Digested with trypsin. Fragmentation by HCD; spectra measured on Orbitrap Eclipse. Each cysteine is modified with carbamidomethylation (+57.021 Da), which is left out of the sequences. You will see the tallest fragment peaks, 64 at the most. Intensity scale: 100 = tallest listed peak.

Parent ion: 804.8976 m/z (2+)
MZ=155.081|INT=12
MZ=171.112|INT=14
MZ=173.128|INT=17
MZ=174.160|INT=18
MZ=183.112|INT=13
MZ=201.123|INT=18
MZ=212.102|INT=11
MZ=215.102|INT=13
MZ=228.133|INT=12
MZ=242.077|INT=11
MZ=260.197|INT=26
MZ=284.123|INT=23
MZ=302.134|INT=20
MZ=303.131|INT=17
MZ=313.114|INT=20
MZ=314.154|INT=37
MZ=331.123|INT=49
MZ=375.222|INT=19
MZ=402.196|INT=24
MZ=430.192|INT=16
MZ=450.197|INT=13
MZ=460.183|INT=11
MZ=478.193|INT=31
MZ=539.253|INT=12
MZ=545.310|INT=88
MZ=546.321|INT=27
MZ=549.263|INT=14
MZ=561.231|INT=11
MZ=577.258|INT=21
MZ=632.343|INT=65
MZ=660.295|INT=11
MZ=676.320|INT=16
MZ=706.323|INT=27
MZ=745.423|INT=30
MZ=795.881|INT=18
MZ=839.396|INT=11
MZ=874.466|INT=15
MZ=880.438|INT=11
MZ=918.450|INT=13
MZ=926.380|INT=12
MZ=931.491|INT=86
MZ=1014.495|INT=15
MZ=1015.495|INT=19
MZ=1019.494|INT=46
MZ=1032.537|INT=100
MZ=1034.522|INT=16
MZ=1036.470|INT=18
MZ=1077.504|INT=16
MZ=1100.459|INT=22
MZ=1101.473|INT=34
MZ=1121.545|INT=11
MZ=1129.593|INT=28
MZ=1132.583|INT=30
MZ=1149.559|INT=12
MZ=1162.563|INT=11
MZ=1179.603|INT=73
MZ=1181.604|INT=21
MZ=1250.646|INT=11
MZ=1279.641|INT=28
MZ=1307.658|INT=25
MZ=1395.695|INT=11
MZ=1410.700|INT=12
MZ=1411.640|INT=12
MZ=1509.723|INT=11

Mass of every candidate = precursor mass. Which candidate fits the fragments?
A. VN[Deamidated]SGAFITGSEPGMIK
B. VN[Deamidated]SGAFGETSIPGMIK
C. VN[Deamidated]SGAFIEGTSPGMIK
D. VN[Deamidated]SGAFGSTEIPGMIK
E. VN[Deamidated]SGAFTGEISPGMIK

(E)
Match counts for b and y ions: 11 for A, 12 for B, 12 for C, 11 for D and 15 for E.

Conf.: 0.99
Explained peaks: y2 = 260.20 | y5 = 545.31 | y6 = 632.34 | y7 = 745.42 | y8 = 874.47 | y9 = 931.49 | y10 = 1032.54 | y11 = 1179.60 | y12 = 1250.65 | y13 = 1307.66 | y15 = 1509.72 | b2 = 215.10 | b3 = 302.13 | b5 = 430.19 | b6 = 577.26 | b3-H2O = 284.12 | b7-H2O = 660.30 | a5 = 402.20 | a6 = 549.26 | internal PG = 155.08 | internal IS-CO = 173.13 | internal IS-H2O = 183.11 | internal IS = 201.12 | internal N[Deamidated]SGA = 331.12